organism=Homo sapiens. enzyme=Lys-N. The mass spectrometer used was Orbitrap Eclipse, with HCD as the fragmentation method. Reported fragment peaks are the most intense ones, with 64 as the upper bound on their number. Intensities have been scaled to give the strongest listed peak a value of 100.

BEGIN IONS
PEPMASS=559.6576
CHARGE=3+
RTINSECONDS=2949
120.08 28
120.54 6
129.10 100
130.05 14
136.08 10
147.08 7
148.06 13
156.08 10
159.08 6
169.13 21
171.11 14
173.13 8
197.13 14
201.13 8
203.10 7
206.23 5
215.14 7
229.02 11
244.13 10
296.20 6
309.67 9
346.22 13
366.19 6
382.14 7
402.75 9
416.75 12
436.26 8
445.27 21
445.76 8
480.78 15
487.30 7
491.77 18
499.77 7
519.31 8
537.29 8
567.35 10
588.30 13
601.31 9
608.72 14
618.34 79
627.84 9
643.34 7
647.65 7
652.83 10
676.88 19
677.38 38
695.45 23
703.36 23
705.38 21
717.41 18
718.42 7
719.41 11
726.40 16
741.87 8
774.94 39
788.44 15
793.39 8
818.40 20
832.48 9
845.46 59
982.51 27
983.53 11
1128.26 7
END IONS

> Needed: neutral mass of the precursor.
1675.951 Da [(m/z − 1.00728) × 3].

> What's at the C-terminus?
Glutamine (Q).

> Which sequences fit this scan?
KPVVSALHGAVPARFQ
Confidence: near certain, 99%
Also possible: none found

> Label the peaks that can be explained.
618.34	y5
845.46	y8
774.94	y15 2+
120.08	Imm-F
982.51	y9
695.45	b7
169.13	int(PV-CO)
445.27	b9 2+
676.88	y13 2+
717.41	y6
491.77	y9 2+
726.40	y14 2+
480.78	b10 2+
788.44	y7
130.05	y1-NH3
197.13	int(PV)
171.11	int(AV)
416.75	b8 2+
567.35	int(PVVSAL)
601.31	y5-NH3
309.67	y5 2+
436.26	b9-H2O 2+
147.08	y1
159.08	int(SA)
296.20	int(PVV)